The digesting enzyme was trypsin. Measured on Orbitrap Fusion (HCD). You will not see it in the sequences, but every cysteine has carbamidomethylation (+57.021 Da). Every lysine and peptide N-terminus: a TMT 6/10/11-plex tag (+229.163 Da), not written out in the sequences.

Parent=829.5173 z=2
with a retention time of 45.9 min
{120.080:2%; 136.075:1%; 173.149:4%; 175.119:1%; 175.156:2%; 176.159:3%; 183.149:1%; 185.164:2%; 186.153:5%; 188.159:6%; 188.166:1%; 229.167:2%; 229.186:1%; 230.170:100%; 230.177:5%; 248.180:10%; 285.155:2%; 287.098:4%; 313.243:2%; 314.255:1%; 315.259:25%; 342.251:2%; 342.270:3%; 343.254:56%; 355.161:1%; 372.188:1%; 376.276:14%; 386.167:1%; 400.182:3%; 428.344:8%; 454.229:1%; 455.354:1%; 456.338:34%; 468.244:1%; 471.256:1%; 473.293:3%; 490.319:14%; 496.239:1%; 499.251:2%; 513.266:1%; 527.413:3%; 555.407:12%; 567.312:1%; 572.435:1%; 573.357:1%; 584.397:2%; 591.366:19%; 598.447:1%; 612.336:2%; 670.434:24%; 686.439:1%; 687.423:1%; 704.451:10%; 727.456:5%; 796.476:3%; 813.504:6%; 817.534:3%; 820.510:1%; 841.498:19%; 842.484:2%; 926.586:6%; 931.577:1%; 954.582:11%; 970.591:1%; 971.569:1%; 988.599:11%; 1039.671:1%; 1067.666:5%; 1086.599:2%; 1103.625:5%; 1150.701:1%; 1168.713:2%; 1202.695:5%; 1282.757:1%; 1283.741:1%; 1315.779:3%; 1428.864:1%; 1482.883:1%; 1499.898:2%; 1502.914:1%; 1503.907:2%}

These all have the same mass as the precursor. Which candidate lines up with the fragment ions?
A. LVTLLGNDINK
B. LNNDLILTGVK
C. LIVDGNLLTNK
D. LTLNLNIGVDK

Best fit: C
The matched b and y ions number 6 for A, 4 for B, 20 for C and 4 for D.

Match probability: 0.99
Marked peaks: whole tag = 230.170 | int(GNL) = 285.155 | int(DGN) = 287.098 | a1 = 315.259 | b1 = 343.254 | y1 = 376.276 | int(VDGN) = 386.167 | int(DGNL) = 400.182 | a2 = 428.344 | b2 = 456.338 | y2-NH3 = 473.293 | y2 = 490.319 | a3 = 527.413 | b3 = 555.407 | y3-H2O = 573.357 | y3 = 591.366 | b4 = 670.434 | y4-H2O = 686.439 | y4-NH3 = 687.423 | y4 = 704.451 | b5 = 727.456 | a6 = 813.504 | y5 = 817.534 | prec-H2O^2 = 820.510 | b6 = 841.498 | a7 = 926.586 | y6 = 931.577 | b7 = 954.582 | y7-H2O = 970.591 | y7-NH3 = 971.569 | y7 = 988.599 | a8 = 1039.671 | b8 = 1067.666 | y8-NH3 = 1086.599 | y8 = 1103.625 | b9-H2O = 1150.701 | b9 = 1168.713 | y9 = 1202.695 | b10 = 1282.757 | y10 = 1315.779